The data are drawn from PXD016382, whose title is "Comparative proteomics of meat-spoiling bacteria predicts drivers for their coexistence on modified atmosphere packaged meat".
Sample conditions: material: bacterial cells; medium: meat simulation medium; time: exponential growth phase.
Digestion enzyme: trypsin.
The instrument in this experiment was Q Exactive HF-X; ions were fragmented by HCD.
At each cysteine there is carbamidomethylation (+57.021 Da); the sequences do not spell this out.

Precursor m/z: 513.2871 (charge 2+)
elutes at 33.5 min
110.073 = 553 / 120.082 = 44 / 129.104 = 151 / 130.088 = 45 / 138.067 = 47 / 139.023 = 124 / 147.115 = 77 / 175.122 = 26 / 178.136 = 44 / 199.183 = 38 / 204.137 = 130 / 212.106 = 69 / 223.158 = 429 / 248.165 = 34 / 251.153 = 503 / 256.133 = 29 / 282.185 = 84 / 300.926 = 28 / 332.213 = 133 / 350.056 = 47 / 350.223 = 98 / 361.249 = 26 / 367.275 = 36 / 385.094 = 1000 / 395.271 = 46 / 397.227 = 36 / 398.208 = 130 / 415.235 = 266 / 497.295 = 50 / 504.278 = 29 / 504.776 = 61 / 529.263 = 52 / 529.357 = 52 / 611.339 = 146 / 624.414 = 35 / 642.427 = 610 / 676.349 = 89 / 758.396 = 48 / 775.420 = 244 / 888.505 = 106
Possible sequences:
- HLVFNPNGK (0.99)
Theoretical neutral mass: 1024.5454 Da
Bond coverage: 7 of 8
Protein's organism: Carnobacterium maltaromaticum
Observed mass: 1024.560 Da
Residues whose order the peaks leave open: P6-N7
Explained peaks:
110.073 = 553 = Imm-H / 120.082 = 44 = Imm-F / 129.104 = 151 = y1-H2O / 130.088 = 45 = y1-NH3 / 138.067 = 47 = unknown / 139.023 = 124 = unknown / 147.115 = 77 = y1 / 175.122 = 26 = unknown / 178.136 = 44 = unknown / 199.183 = 38 = unknown / 204.137 = 130 = y2 / 212.106 = 69 = int(NP) / 223.158 = 429 = a2 / 248.165 = 34 = unknown / 251.153 = 503 = b2 / 256.133 = 29 = unknown / 282.185 = 84 = unknown / 300.926 = 28 = unknown / 332.213 = 133 = b3-H2O / 350.056 = 47 = unknown / 350.223 = 98 = b3 / 361.249 = 26 = unknown / 367.275 = 36 = unknown / 385.094 = 1000 = unknown / 395.271 = 46 = unknown / 397.227 = 36 = y4-H2O / 398.208 = 130 = y4-NH3 / 415.235 = 266 = y4 / 497.295 = 50 = b4 / 504.278 = 29 = prec-H2O(2+) / 504.776 = 61 = prec-NH3(2+) / 529.263 = 52 = unknown / 529.357 = 52 = unknown / 611.339 = 146 = b5 / 624.414 = 35 = unknown / 642.427 = 610 = unknown / 676.349 = 89 = y6 / 758.396 = 48 = y7-NH3 / 775.420 = 244 = y7 / 888.505 = 106 = y8